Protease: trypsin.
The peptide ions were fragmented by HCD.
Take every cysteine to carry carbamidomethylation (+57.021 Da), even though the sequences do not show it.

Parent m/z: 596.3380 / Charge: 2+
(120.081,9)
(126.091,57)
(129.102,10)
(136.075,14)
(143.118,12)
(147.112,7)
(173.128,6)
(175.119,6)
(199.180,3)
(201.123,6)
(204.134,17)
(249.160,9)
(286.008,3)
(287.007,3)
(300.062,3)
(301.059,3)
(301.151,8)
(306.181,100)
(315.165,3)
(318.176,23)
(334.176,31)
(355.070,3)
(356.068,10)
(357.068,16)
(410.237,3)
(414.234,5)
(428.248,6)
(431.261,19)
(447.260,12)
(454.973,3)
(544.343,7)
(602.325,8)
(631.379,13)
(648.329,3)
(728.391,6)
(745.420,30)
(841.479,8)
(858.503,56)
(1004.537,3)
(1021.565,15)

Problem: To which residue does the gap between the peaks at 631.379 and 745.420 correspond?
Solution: The gap comes to 114.041. The residue that fits is asparagine (N), residue mass 114.043.

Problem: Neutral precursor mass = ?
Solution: First m/z − 1.00728, then × 2: 1190.661 Da.

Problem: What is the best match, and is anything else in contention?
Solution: [+42.0106]-KYLNSILNGK, 0.95

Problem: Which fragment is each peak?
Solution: 147.112 is y1, 204.134 is y2, 318.176 is y3, 431.261 is y4, 544.343 is y5, 631.379 is y6, 745.420 is y7, 858.503 is y8, 1021.565 is y9, 334.176 is b2, 447.260 is b3, 648.329 is b5, 129.102 is y1-H2O, 301.151 is y3-NH3, 414.234 is y4-NH3, 728.391 is y7-NH3, 841.479 is y8-NH3, 1004.537 is y9-NH3, 143.118 is a1, 306.181 is a2, 173.128 is int(SI-CO), 201.123 is int(SI), 315.165 is int(LNS), 428.248 is int(LNSI), 136.075 is immonium Y